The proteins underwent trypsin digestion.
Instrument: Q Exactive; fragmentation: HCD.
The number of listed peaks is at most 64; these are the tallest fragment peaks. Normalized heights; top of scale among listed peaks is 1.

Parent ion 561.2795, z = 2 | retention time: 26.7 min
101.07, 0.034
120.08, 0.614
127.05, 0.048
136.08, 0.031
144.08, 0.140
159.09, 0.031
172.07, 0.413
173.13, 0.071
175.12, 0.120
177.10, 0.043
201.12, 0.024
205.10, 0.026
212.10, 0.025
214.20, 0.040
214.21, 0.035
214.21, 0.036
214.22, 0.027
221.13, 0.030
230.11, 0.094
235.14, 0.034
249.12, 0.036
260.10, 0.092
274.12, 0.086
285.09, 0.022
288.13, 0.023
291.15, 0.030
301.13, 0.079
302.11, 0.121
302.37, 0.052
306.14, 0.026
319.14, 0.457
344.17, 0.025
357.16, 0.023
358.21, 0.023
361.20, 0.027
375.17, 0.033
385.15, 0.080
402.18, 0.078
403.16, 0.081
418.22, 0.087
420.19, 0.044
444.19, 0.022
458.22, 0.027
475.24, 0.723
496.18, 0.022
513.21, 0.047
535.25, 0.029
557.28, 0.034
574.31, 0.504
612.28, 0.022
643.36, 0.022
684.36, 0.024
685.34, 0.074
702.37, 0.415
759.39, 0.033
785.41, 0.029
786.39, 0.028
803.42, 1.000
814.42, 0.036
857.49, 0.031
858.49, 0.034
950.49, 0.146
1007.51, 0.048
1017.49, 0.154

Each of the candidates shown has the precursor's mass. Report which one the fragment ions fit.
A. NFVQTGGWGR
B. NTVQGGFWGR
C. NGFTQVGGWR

Select C (NGFTQVGGWR).

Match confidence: high, 99%
Annotation: [(803.42, "y7"), (475.24, "y4"), (120.08, "F immonium"), (574.31, "y5"), (319.14, "b3"), (702.37, "y6"), (172.07, "b2"), (950.49, "y8"), (144.08, "a2"), (302.11, "b3-NH3"), (175.12, "y1"), (230.11, "internal TQ"), (418.22, "y3"), (403.16, "b4-NH3"), (301.13, "b3-H2O"), (402.18, "b4-H2O"), (685.34, "y6-NH3"), (1007.51, "y9"), (420.19, "b4"), (177.10, "internal GF-CO"), (249.12, "internal FT"), (557.28, "y5-NH3"), (101.07, "Q immonium"), (159.09, "W immonium"), (291.15, "a3"), (221.13, "internal FT-CO"), (785.41, "y7-H2O"), (786.39, "y7-NH3"), (458.22, "y4-NH3"), (361.20, "y2"), (306.14, "internal GFT"), (205.10, "internal GF"), (344.17, "y2-NH3"), (212.10, "internal TQ-H2O"), (288.13, "internal GFT-H2O")]